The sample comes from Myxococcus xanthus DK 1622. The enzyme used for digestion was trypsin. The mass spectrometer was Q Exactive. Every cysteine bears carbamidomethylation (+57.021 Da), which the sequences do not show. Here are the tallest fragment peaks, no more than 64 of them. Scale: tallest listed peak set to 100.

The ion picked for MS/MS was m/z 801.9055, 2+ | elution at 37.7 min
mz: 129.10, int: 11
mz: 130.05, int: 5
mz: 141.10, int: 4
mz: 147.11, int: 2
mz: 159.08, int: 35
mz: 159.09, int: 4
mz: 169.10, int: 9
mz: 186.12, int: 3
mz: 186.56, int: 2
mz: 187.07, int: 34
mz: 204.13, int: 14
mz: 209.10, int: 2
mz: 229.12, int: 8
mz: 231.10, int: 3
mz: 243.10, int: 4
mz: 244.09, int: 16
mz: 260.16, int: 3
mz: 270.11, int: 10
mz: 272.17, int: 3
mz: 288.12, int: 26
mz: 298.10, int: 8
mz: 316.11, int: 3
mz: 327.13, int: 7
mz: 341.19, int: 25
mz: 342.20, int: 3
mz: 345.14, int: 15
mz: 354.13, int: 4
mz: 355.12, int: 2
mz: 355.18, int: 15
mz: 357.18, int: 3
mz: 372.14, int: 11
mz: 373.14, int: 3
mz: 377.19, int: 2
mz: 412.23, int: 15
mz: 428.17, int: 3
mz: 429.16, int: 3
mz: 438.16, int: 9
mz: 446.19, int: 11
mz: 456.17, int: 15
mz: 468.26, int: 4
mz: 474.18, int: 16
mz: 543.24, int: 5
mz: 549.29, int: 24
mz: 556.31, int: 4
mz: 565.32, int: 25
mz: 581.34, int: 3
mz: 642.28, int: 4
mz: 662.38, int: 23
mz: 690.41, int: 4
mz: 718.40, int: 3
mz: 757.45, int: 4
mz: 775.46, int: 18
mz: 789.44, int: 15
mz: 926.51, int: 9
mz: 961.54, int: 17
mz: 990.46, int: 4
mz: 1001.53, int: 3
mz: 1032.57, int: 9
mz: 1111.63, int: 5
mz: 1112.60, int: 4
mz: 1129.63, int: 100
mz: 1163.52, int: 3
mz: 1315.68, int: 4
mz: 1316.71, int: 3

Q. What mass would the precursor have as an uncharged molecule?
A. In daltons, 1601.796, from (m/z − 1.00728) × 2.

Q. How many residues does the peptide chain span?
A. 15 amino acid residues.

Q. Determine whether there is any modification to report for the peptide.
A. Modifications to report: none.

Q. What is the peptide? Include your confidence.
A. TGEGEPAWILHAHGK (confidence 99%)

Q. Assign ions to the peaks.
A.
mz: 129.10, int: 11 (y1-H2O)
mz: 130.05, int: 5 (?)
mz: 141.10, int: 4 (int. PA-CO)
mz: 147.11, int: 2 (y1)
mz: 159.08, int: 35 (b2)
mz: 159.09, int: 4 (immonium W)
mz: 169.10, int: 9 (int. PA)
mz: 186.12, int: 3 (y2-H2O)
mz: 186.56, int: 2 (?)
mz: 187.07, int: 34 (int. GE)
mz: 204.13, int: 14 (y2)
mz: 209.10, int: 2 (int. HA)
mz: 229.12, int: 8 (?)
mz: 231.10, int: 3 (?)
mz: 243.10, int: 4 (?)
mz: 244.09, int: 16 (int. GEG)
mz: 260.16, int: 3 (?)
mz: 270.11, int: 10 (b3-H2O)
mz: 272.17, int: 3 (?)
mz: 288.12, int: 26 (b3)
mz: 298.10, int: 8 (int. EGE-H2O)
mz: 316.11, int: 3 (int. EGE)
mz: 327.13, int: 7 (b4-H2O)
mz: 341.19, int: 25 (y3)
mz: 342.20, int: 3 (?)
mz: 345.14, int: 15 (b4)
mz: 354.13, int: 4 (?)
mz: 355.12, int: 2 (?)
mz: 355.18, int: 15 (int. PAW)
mz: 357.18, int: 3 (?)
mz: 372.14, int: 11 (?)
mz: 373.14, int: 3 (int. GEGE)
mz: 377.19, int: 2 (?)
mz: 412.23, int: 15 (y4)
mz: 428.17, int: 3 (?)
mz: 429.16, int: 3 (?)
mz: 438.16, int: 9 (?)
mz: 446.19, int: 11 (a5)
mz: 456.17, int: 15 (b5-H2O)
mz: 468.26, int: 4 (int. PAWI)
mz: 474.18, int: 16 (b5)
mz: 543.24, int: 5 (?)
mz: 549.29, int: 24 (y5)
mz: 556.31, int: 4 (?)
mz: 565.32, int: 25 (y10^2)
mz: 581.34, int: 3 (int. PAWIL)
mz: 642.28, int: 4 (b7)
mz: 662.38, int: 23 (y6)
mz: 690.41, int: 4 (?)
mz: 718.40, int: 3 (int. PAWILH)
mz: 757.45, int: 4 (?)
mz: 775.46, int: 18 (y7)
mz: 789.44, int: 15 (?)
mz: 926.51, int: 9 (?)
mz: 961.54, int: 17 (y8)
mz: 990.46, int: 4 (?)
mz: 1001.53, int: 3 (?)
mz: 1032.57, int: 9 (y9)
mz: 1111.63, int: 5 (?)
mz: 1112.60, int: 4 (y10-NH3)
mz: 1129.63, int: 100 (y10)
mz: 1163.52, int: 3 (?)
mz: 1315.68, int: 4 (y12)
mz: 1316.71, int: 3 (?)

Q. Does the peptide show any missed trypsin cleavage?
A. No missed cleavages.

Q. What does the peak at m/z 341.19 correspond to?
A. The peak at m/z 341.19 belongs to y3, i.e. the last 3 residues (HGK), charge 1+.